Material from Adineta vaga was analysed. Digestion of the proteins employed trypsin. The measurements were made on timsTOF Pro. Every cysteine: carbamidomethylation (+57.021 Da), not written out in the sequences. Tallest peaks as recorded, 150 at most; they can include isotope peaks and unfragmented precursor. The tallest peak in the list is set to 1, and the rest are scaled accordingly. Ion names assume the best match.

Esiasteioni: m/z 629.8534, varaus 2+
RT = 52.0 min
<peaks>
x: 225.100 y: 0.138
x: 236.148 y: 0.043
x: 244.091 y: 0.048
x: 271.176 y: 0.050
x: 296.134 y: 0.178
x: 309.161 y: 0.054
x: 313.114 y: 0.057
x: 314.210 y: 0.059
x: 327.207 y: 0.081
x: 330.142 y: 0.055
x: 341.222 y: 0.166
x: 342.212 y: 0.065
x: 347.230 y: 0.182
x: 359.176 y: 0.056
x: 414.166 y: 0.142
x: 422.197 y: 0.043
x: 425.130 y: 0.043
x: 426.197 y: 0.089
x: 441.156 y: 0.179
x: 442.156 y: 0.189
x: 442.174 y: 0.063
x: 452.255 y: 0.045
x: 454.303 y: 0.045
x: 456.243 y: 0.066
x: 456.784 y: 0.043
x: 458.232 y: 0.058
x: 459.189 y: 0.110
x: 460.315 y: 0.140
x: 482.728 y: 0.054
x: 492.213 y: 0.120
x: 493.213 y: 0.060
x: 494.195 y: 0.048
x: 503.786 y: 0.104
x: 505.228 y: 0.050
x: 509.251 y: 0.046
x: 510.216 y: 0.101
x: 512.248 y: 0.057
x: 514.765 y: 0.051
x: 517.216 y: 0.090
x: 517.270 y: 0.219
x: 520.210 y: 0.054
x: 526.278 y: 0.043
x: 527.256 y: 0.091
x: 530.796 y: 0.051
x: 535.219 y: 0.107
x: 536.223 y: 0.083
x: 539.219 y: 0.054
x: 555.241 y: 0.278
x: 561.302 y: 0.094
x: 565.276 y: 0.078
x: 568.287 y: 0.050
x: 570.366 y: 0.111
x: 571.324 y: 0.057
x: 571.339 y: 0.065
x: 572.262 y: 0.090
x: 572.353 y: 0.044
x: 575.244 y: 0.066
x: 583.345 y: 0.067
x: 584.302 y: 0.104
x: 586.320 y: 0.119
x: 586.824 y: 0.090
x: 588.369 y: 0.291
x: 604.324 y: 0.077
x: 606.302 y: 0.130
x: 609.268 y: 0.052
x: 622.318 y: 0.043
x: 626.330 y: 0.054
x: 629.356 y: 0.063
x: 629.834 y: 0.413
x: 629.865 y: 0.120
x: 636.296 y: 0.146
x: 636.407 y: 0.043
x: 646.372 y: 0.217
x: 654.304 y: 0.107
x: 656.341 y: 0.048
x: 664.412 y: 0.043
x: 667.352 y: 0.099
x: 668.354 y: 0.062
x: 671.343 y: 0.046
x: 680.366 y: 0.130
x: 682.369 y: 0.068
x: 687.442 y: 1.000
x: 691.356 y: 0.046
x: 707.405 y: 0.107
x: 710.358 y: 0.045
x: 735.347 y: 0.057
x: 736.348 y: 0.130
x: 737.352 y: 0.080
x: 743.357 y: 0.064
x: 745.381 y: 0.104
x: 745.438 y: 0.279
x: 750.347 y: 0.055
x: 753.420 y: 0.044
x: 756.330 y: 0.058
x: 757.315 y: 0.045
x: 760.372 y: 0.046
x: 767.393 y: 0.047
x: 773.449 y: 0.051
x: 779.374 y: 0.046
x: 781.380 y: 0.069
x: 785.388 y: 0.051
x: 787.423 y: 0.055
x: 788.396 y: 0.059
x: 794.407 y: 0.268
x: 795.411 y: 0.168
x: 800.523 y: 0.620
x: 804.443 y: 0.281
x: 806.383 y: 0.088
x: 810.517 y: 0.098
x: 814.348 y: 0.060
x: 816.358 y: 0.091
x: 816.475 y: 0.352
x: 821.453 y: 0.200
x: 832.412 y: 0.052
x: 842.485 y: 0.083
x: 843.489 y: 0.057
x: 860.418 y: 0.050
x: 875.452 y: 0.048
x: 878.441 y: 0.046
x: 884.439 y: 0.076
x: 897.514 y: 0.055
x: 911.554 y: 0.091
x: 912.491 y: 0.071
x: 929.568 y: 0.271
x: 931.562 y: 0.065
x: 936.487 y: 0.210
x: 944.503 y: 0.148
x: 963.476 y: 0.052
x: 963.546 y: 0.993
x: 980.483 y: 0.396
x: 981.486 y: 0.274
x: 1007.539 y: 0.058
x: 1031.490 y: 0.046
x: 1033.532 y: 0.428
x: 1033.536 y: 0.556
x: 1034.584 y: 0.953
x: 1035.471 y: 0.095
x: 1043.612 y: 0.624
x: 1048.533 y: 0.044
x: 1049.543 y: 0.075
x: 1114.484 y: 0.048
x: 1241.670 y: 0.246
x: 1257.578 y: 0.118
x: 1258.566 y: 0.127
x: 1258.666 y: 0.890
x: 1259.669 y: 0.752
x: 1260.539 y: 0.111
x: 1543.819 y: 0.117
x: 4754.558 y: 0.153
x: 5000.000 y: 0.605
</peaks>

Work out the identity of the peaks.
b3-NH3	313.11
ILS internal	314.21
b3	330.14
IVQ internal	341.22
y3	347.23
b4-NH3	442.16
IVQI internal	454.30
NEIV internal	456.24
b4	459.19
y4	460.32
b5-NH3	555.24
y5-H2O	570.37
y5	588.37
b6-NH3	654.30
b6	671.34
y6	687.44
b7-H2O	781.38
y7	800.52
y8-H2O	911.55
b8	912.49
y8	929.57
y9	1043.61

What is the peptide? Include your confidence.
TNNEIVQILSK
Assignment confidence: secure, 99%
Close rivals: none